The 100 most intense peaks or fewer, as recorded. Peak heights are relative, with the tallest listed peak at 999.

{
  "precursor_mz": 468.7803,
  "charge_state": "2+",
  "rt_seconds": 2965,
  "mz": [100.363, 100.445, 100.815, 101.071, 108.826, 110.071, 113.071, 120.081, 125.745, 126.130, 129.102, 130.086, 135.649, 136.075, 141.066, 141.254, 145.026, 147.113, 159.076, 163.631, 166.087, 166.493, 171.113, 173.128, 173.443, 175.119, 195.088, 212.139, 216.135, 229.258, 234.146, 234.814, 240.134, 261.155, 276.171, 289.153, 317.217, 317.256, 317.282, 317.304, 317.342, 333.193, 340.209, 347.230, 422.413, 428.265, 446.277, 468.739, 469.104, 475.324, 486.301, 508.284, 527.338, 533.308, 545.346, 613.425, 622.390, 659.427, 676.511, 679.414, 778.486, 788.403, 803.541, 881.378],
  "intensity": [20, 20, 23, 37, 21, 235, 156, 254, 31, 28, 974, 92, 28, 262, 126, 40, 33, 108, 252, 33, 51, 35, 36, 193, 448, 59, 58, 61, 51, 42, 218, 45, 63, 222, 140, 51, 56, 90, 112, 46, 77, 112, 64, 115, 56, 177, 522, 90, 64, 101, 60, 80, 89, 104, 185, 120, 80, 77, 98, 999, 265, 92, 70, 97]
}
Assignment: GTVGFKISK (confidence 99%)
Chemical formula: C43H73N11O12 | Cleavages seen: 7 of 8 | Protein match: Ras-related protein Rab-34 (RAB34, Q9BZG1) | Measured neutral mass: 935.546 Da
Assigned peaks:
Imm-F	120.081
y1-H2O+	129.102
y1-NH3+	130.086
b2-H2O+	141.066
y1+	147.113
b2+	159.076
y2-H2O+	216.135
y2+	234.146
b3-H2O+	240.134
int GFK	333.193
y6++	340.209
y3+	347.230
int GFKI	446.277
y4+	475.324
y5+	622.390
y6+	679.414
y7+	778.486

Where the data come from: The sample derives from Homo sapiens. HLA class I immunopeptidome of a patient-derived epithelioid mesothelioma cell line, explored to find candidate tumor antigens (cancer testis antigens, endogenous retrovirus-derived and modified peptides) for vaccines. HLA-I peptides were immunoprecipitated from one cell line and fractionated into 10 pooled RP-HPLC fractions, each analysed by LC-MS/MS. The experiment did not involve protease digestion of the sample. Spectra from Orbitrap Fusion.